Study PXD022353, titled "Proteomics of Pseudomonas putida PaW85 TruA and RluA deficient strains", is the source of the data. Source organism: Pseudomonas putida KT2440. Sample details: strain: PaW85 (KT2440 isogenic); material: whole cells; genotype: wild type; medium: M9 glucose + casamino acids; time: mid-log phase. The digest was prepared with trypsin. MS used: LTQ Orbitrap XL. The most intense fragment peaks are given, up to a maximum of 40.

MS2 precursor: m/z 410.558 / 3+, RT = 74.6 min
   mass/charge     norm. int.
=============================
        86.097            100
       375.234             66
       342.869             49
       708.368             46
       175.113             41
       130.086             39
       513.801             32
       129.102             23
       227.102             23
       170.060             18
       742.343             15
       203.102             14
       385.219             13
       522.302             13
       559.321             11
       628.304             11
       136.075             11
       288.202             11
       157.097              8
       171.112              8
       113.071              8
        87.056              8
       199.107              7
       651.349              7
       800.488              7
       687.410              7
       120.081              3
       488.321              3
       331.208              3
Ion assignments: 288.202 -> y2, 375.234 -> y3, 488.321 -> y4, 385.219 -> b3, 628.304 -> b5, 742.343 -> b6, 86.097 -> imm. L/I, 87.056 -> imm. N
Peptide matches:
- RLDENNISLR (99%)
Elemental formula: C50H88N18O18
Matched intensity: 38%
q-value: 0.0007
Neutral mass: 1228.652 Da
Stretches of unproven order: R1-D3, E4-N5, L9-R10